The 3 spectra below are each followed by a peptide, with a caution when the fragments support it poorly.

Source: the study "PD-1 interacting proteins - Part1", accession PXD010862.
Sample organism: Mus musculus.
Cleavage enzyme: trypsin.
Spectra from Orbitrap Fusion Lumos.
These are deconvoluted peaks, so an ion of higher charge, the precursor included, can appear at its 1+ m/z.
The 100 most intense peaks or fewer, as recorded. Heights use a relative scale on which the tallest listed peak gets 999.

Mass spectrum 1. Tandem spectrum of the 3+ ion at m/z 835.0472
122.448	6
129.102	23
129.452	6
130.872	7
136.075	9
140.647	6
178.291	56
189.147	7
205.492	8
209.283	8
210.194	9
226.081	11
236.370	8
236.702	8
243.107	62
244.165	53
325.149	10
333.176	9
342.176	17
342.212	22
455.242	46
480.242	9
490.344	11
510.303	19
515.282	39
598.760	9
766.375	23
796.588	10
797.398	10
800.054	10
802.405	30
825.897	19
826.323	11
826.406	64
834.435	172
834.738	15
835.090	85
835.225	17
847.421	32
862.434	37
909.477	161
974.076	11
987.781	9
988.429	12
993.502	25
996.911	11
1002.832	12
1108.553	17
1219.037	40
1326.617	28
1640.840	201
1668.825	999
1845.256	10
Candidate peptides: no reliable match
Observed mass: 2502.120 Da

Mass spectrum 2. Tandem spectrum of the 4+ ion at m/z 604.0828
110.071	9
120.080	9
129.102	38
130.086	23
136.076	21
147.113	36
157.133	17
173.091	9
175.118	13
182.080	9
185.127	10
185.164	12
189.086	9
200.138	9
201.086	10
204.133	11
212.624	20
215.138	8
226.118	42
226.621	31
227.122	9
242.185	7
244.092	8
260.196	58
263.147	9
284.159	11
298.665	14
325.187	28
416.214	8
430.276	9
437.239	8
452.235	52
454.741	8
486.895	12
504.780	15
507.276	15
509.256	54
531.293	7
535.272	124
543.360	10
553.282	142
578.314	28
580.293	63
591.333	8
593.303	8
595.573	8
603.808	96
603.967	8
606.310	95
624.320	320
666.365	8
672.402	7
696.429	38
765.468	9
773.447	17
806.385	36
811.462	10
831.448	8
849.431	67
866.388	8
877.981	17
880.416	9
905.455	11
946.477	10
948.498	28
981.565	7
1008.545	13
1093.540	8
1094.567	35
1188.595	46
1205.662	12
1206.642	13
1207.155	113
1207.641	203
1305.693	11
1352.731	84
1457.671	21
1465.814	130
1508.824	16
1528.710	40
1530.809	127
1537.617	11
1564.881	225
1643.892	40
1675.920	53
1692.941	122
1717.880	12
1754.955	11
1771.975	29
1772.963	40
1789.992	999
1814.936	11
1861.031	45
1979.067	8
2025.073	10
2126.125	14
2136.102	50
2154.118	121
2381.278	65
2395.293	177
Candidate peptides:
1) RASHTAPQVLFSHREPPLELK | firm, 99%
Protein: Actin-related protein 2/3 complex subunit 2 (Arpc2, Q9CVB6)
Observed mass: 2412.302 Da
Residues whose order the peaks leave open: R1-H4, S12-H13, R14-E15, P17-L18
Assignments: 110.071 [H immonium], 120.080 [F immonium], 129.102 [y1-H2O], 130.086 [y1-NH3], 147.113 [y1], 173.091 [int. TA], 226.118 [int. PQ], 227.122 [int. PQ iso1], 242.185 [y2-H2O], 260.196 [y2], 325.187 [int. PQV], 416.214 [b8-H2O(2+)], 437.239 [int. EPPL], 452.235 [b4], 531.293 [b10(2+)], 535.272 [b5-H2O], 553.282 [b5], 606.310 [b6-H2O], 624.320 [b6], 696.429 [y6], 849.431 [b8], 948.498 [b9], 981.565 [y8], 1205.662 [y10], 1207.155 [prec(2+)], 1352.731 [y11], 1465.814 [y12], 1564.881 [y13], 1675.920 [y14-NH3], 1692.941 [y14], 1717.880 [b15], 1771.975 [y15-H2O], 1772.963 [y15-NH3], 1789.992 [y15], 1814.936 [b16], 1861.031 [y16], 2025.073 [b18], 2126.125 [a19], 2136.102 [b19-H2O], 2154.118 [b19]

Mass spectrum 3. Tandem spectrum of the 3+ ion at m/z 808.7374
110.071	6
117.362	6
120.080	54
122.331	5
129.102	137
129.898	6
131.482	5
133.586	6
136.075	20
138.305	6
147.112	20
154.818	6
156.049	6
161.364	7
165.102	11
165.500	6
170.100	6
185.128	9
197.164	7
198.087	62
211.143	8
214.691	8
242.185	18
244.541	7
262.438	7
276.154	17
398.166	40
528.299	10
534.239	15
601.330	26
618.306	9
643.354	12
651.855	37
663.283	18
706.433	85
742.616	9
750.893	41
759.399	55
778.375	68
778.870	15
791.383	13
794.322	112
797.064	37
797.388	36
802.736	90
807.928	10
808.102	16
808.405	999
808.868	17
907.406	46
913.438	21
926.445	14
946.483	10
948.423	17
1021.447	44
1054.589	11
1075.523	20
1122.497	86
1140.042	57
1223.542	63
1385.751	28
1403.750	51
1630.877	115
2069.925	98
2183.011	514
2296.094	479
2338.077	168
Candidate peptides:
1) KLLEDRVAEFTTNLMEEEEK | firm, 99%
Protein: Myosin-9 (Myh9, Q8VDD5)
Observed mass: 2423.190 Da
Residues whose order the peaks leave open: E4-D5, R6-E9
Assignments: 120.080 [F immonium], 129.102 [y1-H2O], 147.112 [y1], 242.185 [b2], 276.154 [y2], 534.239 [y4], 601.330 [b10(2+)], 651.855 [b11(2+)], 663.283 [y5], 750.893 [b13-NH3(2+)], 759.399 [b13(2+)], 794.322 [y6], 802.736 [prec-H2O(3+)], 907.406 [y7], 913.438 [y15(2+)], 1021.447 [y8], 1054.589 [b9], 1122.497 [y9], 1140.042 [y19-NH3(2+)], 1223.542 [y10], 1385.751 [b12-H2O], 1403.750 [b12], 1630.877 [b14], 2069.925 [y17], 2183.011 [y18], 2296.094 [y19]